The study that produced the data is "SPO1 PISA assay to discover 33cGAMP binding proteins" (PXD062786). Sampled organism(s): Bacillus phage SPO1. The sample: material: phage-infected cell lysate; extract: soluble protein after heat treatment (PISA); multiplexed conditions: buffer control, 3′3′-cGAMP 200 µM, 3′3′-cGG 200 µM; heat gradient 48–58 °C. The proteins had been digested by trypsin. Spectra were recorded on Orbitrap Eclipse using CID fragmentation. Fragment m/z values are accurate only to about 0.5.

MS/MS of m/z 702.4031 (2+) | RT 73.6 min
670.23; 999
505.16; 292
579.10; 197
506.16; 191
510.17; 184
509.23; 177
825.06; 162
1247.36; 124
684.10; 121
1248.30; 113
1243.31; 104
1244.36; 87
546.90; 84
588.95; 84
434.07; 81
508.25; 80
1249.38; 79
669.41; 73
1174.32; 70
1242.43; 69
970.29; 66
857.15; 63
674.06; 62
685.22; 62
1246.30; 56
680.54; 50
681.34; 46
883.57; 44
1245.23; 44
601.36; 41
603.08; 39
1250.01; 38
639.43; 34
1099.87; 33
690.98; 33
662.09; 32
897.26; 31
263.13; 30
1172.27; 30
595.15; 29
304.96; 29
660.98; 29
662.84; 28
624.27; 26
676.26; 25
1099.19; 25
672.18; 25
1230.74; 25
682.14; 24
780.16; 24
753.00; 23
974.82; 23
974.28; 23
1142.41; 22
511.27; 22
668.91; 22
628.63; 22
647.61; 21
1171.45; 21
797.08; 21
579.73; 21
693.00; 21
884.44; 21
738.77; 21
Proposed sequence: [+304.2071]-ELYDAGK[+304.2071] - probable
Elemental formula: C51[13C]14H104N10[15N]4O19
Error: -2.6 ppm
Intensity explained: 16%
Bond coverage: 4 of 6
Order not shown by the fragments: Y3-D4, G6-K7
Annotation:
| m/z | ion |
|---|---|
| 579.10 | y3 |
| 825.06 | b4 |
| 546.90 | b2 |
| 434.07 | b1 |
| 508.25 | y2 |
| 970.29 | y6 |
| 857.15 | y5 |
| 676.26 | y4-H2O |